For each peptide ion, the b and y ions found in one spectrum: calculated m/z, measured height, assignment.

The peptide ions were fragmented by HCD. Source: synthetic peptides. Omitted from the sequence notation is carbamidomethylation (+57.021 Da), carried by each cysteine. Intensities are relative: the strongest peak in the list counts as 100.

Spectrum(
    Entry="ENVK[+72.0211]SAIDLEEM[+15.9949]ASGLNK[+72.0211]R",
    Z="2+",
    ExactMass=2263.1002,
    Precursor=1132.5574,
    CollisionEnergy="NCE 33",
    ms2=[(175.119, 83, "y1"), (244.093, 100, "b2"), (343.161, 47, "b3"), (375.235, 22, "y2"), (489.278, 48, "y3"), (543.277, 25, "b4"), (602.362, 14, "y4"), (630.309, 13, "b5"), (659.383, 41, "y5"), (701.346, 19, "b6"), (746.416, 71, "y6"), (814.430, 20, "b7"), (817.453, 58, "y7"), (964.488, 32, "y8"), (1093.531, 50, "y9"), (1222.573, 64, "y10"), (1335.657, 38, "y11"), (1450.684, 77, "y12"), (1563.768, 31, "y13"), (1634.805, 32, "y14"), (1721.837, 69, "y15")]
)

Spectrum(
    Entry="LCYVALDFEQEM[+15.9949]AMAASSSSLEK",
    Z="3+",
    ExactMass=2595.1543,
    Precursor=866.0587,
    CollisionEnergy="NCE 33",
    ms2=[(147.113, 73, "y1"), (276.155, 31, "y2"), (389.239, 33, "y3"), (563.304, 37, "y5"), (650.336, 46, "y6"), (737.368, 100, "y7"), (808.405, 94, "y8"), (879.442, 89, "y9")]
)

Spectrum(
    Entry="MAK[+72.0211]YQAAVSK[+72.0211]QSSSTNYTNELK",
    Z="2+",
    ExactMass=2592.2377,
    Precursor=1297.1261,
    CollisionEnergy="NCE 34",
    ms2=[(147.113, 4, "y1"), (203.085, 5, "b2"), (260.197, 11, "y2"), (389.239, 5, "y3"), (403.201, 100, "b3"), (503.282, 13, "y4"), (566.264, 9, "b4"), (604.330, 24, "y5"), (694.323, 7, "b5"), (765.360, 12, "b6"), (767.393, 16, "y6"), (836.397, 9, "b7"), (881.436, 16, "y7"), (935.466, 5, "b8"), (982.484, 11, "y8"), (1069.516, 14, "y9"), (1156.548, 12, "y10"), (1243.580, 27, "y11"), (1371.639, 11, "y12"), (1571.755, 11, "y13"), (1658.787, 29, "y14"), (1757.855, 10, "y15"), (1828.892, 9, "y16"), (1899.929, 5, "y17")]
)

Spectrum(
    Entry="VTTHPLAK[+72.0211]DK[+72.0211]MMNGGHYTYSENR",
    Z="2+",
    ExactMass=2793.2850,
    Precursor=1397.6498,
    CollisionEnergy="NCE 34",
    ms2=[(175.119, 30, "y1"), (289.162, 39, "y2"), (418.204, 19, "y3"), (439.230, 100, "b4"), (505.237, 25, "y4"), (649.367, 29, "b6"), (668.300, 27, "y5"), (720.404, 17, "b7"), (769.348, 61, "y6"), (920.520, 15, "b8"), (932.411, 39, "y7"), (1035.547, 26, "b9"), (1037.952, 17, "y16 2+"), (1178.538, 28, "y19 2+"), (1183.513, 29, "y10"), (1297.556, 37, "y11"), (1428.596, 36, "y12"), (1559.637, 25, "y13"), (1759.753, 54, "y14")]
)

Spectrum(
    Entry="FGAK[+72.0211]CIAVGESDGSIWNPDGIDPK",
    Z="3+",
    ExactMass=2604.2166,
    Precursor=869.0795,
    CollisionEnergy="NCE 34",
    ms2=[(147.113, 31, "y1"), (205.097, 4, "b2"), (244.166, 100, "y2"), (276.134, 6, "b3"), (359.193, 24, "y3"), (476.250, 17, "b4"), (488.750, 3, "b9 2+"), (529.298, 28, "y5"), (741.378, 75, "y7"), (855.421, 38, "y8"), (875.909, 10, "b16 2+"), (976.492, 40, "b9"), (1041.500, 50, "y9"), (1154.584, 7, "y10")]
)

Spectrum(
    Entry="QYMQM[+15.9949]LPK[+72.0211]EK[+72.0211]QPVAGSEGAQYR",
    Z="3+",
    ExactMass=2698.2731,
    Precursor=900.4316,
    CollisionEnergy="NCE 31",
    ms2=[(175.119, 17, "y1"), (292.129, 6, "b2"), (338.182, 7, "y2"), (423.170, 10, "b3"), (466.241, 6, "y3"), (519.254, 2, "y10 2+"), (551.228, 1, "b4"), (567.781, 32, "y11 2+"), (594.299, 11, "y5"), (631.810, 2, "y12 2+"), (698.264, 3, "b5"), (719.341, 1, "b10 2+"), (723.342, 3, "y6"), (796.389, 2, "y14 2+"), (810.374, 14, "y7"), (811.348, 19, "b6"), (867.396, 45, "y8"), (938.433, 64, "y9"), (944.974, 9, "y16 2+"), (1037.501, 4, "y10"), (1075.033, 4, "y18 2+"), (1108.517, 1, "b8"), (1117.527, 1, "b19 2+"), (1134.554, 100, "y11"), (1237.559, 5, "b9"), (1262.612, 16, "y12"), (1591.771, 1, "y14")]
)

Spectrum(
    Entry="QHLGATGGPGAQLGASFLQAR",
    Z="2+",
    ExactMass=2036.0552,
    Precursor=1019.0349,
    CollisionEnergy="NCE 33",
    ms2=[(175.119, 48, "y1"), (246.156, 15, "y2"), (266.125, 55, "b2"), (374.215, 14, "y3"), (379.209, 44, "b3"), (487.299, 19, "y4"), (507.267, 9, "b5"), (634.367, 13, "y5"), (658.359, 12, "y13 2+"), (721.399, 23, "y6"), (722.358, 9, "b8"), (832.431, 8, "b18 2+"), (849.458, 49, "y8"), (947.469, 15, "b11"), (955.006, 17, "y20 2+"), (962.542, 33, "y9"), (1090.600, 28, "y10"), (1161.637, 13, "y11"), (1218.659, 12, "y12"), (1315.712, 84, "y13"), (1372.733, 46, "y14"), (1429.755, 89, "y15"), (1530.802, 76, "y16"), (1601.839, 22, "y17"), (1658.861, 100, "y18"), (1771.945, 53, "y19")]
)